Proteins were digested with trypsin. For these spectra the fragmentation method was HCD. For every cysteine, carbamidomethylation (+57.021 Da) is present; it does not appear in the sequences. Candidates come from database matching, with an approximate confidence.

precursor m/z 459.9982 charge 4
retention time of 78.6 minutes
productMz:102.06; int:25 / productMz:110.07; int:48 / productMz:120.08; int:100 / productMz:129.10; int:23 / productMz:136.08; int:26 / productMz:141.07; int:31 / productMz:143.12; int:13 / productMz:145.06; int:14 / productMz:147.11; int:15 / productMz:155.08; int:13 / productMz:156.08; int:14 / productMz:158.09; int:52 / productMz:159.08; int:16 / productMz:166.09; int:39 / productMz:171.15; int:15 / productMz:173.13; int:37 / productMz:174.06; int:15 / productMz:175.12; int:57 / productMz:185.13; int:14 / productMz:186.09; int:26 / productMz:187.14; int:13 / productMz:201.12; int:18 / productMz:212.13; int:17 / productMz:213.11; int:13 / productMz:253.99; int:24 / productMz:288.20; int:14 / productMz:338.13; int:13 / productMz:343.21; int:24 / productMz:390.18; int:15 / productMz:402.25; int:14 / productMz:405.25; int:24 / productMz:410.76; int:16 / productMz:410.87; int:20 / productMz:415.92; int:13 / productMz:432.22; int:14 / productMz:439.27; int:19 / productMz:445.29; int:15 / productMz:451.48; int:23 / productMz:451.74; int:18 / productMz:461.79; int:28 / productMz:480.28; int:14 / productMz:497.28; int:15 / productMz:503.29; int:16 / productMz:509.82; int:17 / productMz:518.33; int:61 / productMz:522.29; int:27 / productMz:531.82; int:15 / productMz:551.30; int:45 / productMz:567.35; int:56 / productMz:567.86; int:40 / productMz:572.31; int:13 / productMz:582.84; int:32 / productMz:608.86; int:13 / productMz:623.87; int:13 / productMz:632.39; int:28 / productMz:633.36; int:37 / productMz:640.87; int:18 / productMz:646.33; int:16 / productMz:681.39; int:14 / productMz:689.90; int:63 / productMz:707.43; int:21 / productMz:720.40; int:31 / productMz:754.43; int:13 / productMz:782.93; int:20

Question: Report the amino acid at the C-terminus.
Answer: R, that is, arginine.

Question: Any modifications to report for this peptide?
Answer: No, there is none to report.

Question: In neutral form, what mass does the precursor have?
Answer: The m/z less the proton mass (1.00728), all multiplied by 4, is 1835.964 Da.

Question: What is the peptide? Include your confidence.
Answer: NASGEDEVLLGARPRPR (prob. 0.99)

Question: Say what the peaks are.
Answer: 102.06 is immonium E, 158.09 is a2+, 175.12 is y1+, 186.09 is b2+, 405.25 is y7++, 461.79 is y8++, 503.29 is y13+++, 509.82 is y9-NH3++, 518.33 is y9++, 522.29 is y14+++, 551.30 is y15+++, 567.86 is y10++, 623.87 is y11-NH3++, 632.39 is y11++, 681.39 is y12-NH3++, 689.90 is y12++, 754.43 is y13++, 782.93 is y14++

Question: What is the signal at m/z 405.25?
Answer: At m/z 405.25: y7++, corresponding to the last 7 residues (GARPRPR), charge 2+.

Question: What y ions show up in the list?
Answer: y1, y7, y8, y9, y10, y11, y12, y13, y14 and y15.

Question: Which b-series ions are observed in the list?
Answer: b2.